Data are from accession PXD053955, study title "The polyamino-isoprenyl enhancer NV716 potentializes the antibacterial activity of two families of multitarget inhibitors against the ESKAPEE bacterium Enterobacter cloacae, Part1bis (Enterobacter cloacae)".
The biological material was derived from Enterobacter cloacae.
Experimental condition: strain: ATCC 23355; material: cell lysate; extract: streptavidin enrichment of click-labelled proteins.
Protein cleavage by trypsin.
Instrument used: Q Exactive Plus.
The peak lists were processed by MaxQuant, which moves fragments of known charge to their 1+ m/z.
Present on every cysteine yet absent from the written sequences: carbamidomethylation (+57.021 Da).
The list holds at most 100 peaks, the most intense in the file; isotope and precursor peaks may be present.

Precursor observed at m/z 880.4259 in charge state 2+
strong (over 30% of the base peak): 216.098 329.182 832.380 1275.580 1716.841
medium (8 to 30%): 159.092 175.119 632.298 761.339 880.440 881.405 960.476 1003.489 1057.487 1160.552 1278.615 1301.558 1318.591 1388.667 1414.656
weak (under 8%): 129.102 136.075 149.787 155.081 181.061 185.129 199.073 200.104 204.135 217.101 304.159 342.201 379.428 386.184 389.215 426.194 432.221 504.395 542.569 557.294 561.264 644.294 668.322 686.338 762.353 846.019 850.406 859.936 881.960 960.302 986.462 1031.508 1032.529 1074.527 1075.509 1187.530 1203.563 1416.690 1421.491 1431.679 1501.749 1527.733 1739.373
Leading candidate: SQILDEAK(carb)AEAEQER
P(correct): 90%
Other contenders: nothing close
Chemical formula: C71H118N22O30; Error: -0.7 ppm; Share of listed intensity explained: 62%; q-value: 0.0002; Protein: ATP synthase subunit b (atpF, A0A144TNG0); Protein positions: 84-98; Organism: Enterobacter cloacae; Precursor neutral mass: 1758.837 Da; Stretches of unproven order: S1-Q2
Annotation: [(175.119, "y1"), (199.073, "b2-NH3"), (216.098, "b2"), (217.101, "b2 M+1"), (304.159, "y2"), (329.182, "b3"), (342.201, "internal-ILD"), (432.221, "y3"), (557.294, "b5"), (561.264, "y4"), (632.298, "y5"), (668.322, "b6-H2O"), (686.338, "b6"), (761.339, "y6"), (762.353, "y6 M+1"), (832.380, "y7"), (880.440, "p^2"), (986.462, "y8-NH3"), (1003.489, "y8"), (1057.487, "y9-NH3"), (1074.527, "y9"), (1203.563, "y10"), (1301.558, "y11-NH3"), (1318.591, "y11"), (1414.656, "y12-NH3"), (1431.679, "y12"), (1527.733, "y13-NH3")]